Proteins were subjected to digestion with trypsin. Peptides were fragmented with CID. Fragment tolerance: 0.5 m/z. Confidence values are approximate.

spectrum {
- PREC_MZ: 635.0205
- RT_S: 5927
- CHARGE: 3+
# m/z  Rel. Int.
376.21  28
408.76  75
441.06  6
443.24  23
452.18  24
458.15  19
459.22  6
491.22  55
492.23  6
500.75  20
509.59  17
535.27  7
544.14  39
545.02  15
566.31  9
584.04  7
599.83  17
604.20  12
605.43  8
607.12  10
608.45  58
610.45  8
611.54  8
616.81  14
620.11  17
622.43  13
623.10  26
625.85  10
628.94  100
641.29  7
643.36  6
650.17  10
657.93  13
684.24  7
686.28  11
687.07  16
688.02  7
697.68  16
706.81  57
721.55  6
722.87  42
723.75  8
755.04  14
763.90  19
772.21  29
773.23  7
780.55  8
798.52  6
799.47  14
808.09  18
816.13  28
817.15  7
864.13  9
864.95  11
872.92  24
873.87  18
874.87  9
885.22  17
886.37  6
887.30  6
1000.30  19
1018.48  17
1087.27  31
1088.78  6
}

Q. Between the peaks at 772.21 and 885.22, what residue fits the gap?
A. The interval measures 113.01 and matches leucine or isoleucine (L/I), residue mass 113.08.

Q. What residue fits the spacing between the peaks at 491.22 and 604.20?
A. The step is 112.98; leucine or isoleucine (L/I) has residue mass 113.08 and matches it.

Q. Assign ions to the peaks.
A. 376.21 y1+; 408.76 y5++; 443.24 b6++ or y6-H2O++; 452.18 y6++; 491.22 y2+; 492.23 y2+ isotope; 500.75 b7++ or y7-H2O++; 509.59 y7++; 535.27 b8-H2O++; 544.14 b8++; 566.31 y8++; 604.20 y3+; 623.10 y9++; 628.94 precursor-H2O+++; 650.17 b10++; 697.68 b11-H2O++; 706.81 b11++; 772.21 b5+; 773.23 b5+ isotope; 816.13 y5+; 817.15 y5+ isotope; 885.22 b6+; 886.37 b6+ isotope; 1000.30 b7+; 1018.48 y7+; 1087.27 b8+

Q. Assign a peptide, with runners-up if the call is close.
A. (+229.16)-SEVLNIDSPDLDK(+229.16), 99%

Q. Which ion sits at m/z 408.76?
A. mz=408.76; ion=y5++; description=the last 5 residues (PDLDK), charge 2+

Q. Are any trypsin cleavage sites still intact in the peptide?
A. The peptide contains none.

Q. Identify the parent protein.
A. tRNA wybutosine-synthesizing protein 5 (Tyw5, A2RSX7), residues 195 to 207.

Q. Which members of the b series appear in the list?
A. b5, b6, b7, b8, b10 and b11.